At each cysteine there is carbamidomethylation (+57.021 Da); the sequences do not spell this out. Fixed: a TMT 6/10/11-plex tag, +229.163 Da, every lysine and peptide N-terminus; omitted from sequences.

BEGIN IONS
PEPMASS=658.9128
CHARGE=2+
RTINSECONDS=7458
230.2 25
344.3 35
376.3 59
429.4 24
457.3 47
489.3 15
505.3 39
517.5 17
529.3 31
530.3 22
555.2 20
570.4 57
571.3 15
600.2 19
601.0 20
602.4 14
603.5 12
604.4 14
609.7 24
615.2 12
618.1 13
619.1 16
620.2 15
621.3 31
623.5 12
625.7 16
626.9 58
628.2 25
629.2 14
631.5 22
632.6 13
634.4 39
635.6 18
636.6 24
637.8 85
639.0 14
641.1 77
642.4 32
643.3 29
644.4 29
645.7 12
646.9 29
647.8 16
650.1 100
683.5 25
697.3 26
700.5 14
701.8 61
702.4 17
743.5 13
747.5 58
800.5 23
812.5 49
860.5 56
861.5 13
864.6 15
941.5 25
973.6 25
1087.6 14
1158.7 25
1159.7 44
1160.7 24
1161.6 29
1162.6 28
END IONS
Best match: NILLEEK
Conf.: 85%
Next best: NLLLEEK - 10%
These differ only by I and L, which have the same mass.
Matched intensity: 37%
Bond coverage: 6 of 6
Measured neutral mass: 1315.811 Da
Stretches of unproven order: none
Fragment matches (top candidate): 650.1 prec-18^2, 376.3 y(1), 747.5 y(4), 570.4 b(3), 860.5 y(5), 812.5 b(5), 457.3 b(2), 505.3 y(2), 634.4 y(3), 344.3 b(1), 683.5 b(4), 941.5 b(6), 973.6 y(6), 429.4 a(2), 635.6 y(3) M+1, 571.3 b(3) M+1, 861.5 y(5) M+1

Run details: organism=Mus musculus. Proteins were digested with trypsin. Note that the data were acquired on Orbitrap Fusion Lumos with CID fragmentation. The fragment scans are low resolution (about ±0.5 m/z).